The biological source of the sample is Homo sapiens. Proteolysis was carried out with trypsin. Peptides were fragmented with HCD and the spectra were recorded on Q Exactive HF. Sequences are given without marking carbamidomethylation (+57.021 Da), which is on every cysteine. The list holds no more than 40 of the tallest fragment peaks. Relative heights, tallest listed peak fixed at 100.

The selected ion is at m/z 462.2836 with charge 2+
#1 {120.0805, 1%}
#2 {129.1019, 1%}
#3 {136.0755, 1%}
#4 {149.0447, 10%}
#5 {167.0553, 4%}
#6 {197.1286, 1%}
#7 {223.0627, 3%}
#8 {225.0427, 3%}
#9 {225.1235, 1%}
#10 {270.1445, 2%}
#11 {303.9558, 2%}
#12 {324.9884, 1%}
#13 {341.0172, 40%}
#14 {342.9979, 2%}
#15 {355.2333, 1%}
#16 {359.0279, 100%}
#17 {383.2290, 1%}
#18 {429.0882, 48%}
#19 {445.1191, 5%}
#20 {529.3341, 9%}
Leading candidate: (pyro)-QLGLPTALK (fairly high)
Formula: C43H74N10O12 | Monoisotopic mass: 922.5488 Da | Precursor error: +4.2 ppm | Backbone bonds with an ion: 2 of 8
Identified fragments:
y1-18	129.1019
a2	197.1286
b2	225.1235
y5	529.3341